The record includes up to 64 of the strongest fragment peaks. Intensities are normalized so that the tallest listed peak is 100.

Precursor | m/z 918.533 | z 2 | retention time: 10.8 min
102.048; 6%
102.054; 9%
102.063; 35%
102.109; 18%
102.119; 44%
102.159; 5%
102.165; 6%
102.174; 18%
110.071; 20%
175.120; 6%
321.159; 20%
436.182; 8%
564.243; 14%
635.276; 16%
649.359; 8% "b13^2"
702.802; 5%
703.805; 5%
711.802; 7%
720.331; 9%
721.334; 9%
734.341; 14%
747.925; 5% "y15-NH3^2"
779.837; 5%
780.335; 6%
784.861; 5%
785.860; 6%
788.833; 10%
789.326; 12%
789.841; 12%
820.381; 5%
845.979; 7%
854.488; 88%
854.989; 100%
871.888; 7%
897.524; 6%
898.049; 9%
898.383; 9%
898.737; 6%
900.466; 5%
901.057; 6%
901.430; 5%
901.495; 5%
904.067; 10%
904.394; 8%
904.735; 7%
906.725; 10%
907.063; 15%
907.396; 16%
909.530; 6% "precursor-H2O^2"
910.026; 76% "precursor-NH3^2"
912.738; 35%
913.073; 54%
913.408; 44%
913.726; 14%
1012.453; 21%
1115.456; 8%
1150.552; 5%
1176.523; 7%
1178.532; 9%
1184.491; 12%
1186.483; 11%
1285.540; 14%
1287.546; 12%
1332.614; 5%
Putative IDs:
- RAPQPAPAPAPSRPVPVK	0.60
Neutral mass: 1835.051 Da

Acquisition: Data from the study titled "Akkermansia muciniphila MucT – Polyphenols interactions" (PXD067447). Biological source: Akkermansia muciniphila ATCC BAA-835. Sample details: strain: MucT (ATCC BAA-835); material: cells; medium: basal medium; treatment: vehicle control; time: 12 h. Digestion protease: trypsin. The instrument was Orbitrap Exploris 480, and the fragmentation method was HCD.